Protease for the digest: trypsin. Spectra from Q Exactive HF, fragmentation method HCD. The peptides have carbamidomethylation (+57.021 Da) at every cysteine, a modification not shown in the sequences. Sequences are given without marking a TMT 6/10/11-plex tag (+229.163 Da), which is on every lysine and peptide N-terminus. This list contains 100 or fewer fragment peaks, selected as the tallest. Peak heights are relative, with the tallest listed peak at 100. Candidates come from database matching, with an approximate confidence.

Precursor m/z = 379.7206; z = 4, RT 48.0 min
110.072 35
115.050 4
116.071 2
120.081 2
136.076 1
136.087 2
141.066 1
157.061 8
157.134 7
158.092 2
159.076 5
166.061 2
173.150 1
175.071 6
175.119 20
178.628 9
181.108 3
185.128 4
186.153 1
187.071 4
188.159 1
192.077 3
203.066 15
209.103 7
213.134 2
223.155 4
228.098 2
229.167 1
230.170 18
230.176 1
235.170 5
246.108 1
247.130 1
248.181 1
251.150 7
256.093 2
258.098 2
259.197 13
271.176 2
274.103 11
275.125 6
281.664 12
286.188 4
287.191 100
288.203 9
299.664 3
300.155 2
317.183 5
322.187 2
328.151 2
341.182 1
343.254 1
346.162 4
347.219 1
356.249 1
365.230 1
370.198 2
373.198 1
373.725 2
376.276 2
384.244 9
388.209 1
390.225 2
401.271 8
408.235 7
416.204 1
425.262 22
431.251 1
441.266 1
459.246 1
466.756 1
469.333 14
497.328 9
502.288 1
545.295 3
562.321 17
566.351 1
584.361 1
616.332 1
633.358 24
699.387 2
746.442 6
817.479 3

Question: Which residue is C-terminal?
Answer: R, that is, arginine.

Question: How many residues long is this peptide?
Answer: Residue count: 12.

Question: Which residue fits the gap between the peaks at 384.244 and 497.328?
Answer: A difference of 113.084 is observed; it matches leucine or isoleucine (L/I), residue mass 113.084.

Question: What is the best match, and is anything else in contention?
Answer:
#1 GPISDALAHHLR	almost certain

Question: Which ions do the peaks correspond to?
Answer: [(110.072, "Imm-H"), (157.134, "int(AL-CO)"), (158.092, "y1-NH3"), (159.076, "int(DA-CO)"), (175.071, "int(SD-CO)"), (175.119, "y1"), (181.108, "int(AH-CO)"), (185.128, "int(AL)"), (187.071, "int(DA)"), (203.066, "int(SD)"), (209.103, "int(AH)"), (213.134, "y3(2+)"), (223.155, "int(HL-CO)"), (230.170, "tag ion"), (247.130, "int(HH-CO)"), (251.150, "int(HL)"), (256.093, "int(SDA-H2O)"), (259.197, "a1"), (271.176, "y2-NH3"), (274.103, "int(SDA)"), (275.125, "int(HH)"), (281.664, "y4(2+)"), (287.191, "b1"), (288.203, "y2"), (300.155, "int(DAL)"), (317.183, "y5(2+)"), (322.187, "int(LAH)"), (346.162, "int(AHH)"), (356.249, "a2"), (373.725, "y6(2+)"), (384.244, "b2"), (388.209, "int(HHL)"), (408.235, "y3-NH3"), (425.262, "y3"), (459.246, "int(LAHH)"), (466.756, "y8(2+)"), (469.333, "a3"), (497.328, "b3"), (545.295, "y4-NH3"), (562.321, "y4"), (566.351, "b4-H2O"), (584.361, "b4"), (616.332, "y5-NH3"), (633.358, "y5"), (699.387, "b5"), (746.442, "y6"), (817.479, "y7")]

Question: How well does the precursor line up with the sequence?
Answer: Theoretical m/z = 379.7203, thus error = +0.8 ppm.